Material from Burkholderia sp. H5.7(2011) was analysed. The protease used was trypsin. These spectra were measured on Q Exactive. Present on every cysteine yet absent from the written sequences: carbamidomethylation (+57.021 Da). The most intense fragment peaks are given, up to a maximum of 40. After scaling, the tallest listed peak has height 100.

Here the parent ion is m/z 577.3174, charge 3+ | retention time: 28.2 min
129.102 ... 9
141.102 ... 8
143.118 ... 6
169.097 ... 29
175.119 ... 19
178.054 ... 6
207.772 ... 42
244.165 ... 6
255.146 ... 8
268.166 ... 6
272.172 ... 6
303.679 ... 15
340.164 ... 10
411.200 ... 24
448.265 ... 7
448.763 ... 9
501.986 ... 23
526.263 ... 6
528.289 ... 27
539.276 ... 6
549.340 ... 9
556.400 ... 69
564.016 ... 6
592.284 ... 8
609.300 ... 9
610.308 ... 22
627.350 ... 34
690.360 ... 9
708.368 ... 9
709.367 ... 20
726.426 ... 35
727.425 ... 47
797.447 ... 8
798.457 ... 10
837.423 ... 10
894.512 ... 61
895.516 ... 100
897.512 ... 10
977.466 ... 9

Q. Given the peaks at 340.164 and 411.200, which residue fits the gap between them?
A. The interval measures 71.036 and matches alanine (A), residue mass 71.037.

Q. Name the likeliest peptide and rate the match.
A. TTHAPTVQPAVVQQPR [firm, 99%]

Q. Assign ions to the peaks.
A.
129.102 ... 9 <?>
141.102 ... 8 <?>
143.118 ... 6 <?>
169.097 ... 29 <?>
175.119 ... 19 <y1>
178.054 ... 6 <?>
207.772 ... 42 <?>
244.165 ... 6 <?>
255.146 ... 8 <y2-NH3>
268.166 ... 6 <int(PAV)>
272.172 ... 6 <y2>
303.679 ... 15 <?>
340.164 ... 10 <b3>
411.200 ... 24 <b4>
448.265 ... 7 <?>
448.763 ... 9 <?>
501.986 ... 23 <?>
526.263 ... 6 <?>
528.289 ... 27 <y4>
539.276 ... 6 <?>
549.340 ... 9 <?>
556.400 ... 69 <?>
564.016 ... 6 <?>
592.284 ... 8 <?>
609.300 ... 9 <b6>
610.308 ... 22 <?>
627.350 ... 34 <?>
690.360 ... 9 <b7-H2O>
708.368 ... 9 <b7>
709.367 ... 20 <?>
726.426 ... 35 <y6>
727.425 ... 47 <?>
797.447 ... 8 <?>
798.457 ... 10 <?>
837.423 ... 10 <?>
894.512 ... 61 <y8>
895.516 ... 100 <?>
897.512 ... 10 <?>
977.466 ... 9 <?>

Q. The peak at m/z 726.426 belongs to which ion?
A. m/z 726.426 is y6: the last 6 residues (VVQQPR), charge 1+.